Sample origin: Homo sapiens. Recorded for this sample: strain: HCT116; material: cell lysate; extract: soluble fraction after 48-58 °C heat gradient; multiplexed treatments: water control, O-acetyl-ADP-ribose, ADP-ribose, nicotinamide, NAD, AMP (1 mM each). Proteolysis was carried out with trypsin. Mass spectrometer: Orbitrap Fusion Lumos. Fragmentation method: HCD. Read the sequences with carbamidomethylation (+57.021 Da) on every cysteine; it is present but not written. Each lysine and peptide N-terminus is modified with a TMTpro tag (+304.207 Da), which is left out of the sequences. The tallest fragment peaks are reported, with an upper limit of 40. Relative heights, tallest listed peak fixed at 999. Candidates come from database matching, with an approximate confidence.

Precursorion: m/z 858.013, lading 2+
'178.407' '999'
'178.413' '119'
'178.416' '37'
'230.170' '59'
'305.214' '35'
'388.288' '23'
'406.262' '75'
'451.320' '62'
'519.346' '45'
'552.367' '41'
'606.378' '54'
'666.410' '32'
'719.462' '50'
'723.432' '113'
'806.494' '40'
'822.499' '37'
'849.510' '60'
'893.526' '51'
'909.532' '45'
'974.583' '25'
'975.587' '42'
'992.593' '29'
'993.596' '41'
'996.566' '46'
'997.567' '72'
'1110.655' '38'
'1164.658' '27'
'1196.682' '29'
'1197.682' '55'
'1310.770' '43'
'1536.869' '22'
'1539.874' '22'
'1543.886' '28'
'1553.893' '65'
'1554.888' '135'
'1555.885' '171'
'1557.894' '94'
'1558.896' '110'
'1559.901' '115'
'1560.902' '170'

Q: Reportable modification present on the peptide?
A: The answer is no.

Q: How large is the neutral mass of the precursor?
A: With 1.00728 as the proton mass, (m/z − 1.00728) × 2 = 1714.011 Da.

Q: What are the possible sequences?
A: TLSLSSVGNTK - 0.99

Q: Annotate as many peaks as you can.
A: 723.43 -> y4+, 406.26 -> b1+, 451.32 -> y1+, 606.38 -> b3+, 893.53 -> b6+, 719.46 -> b4+, 996.57 -> y7+, 909.53 -> y6+, 519.35 -> b2+, 552.37 -> y2+, 806.49 -> b5+, 822.50 -> y5+, 305.21 -> intact tag, 666.41 -> y3+, 992.59 -> b7+, 1196.68 -> y9+, 974.58 -> b7-H2O+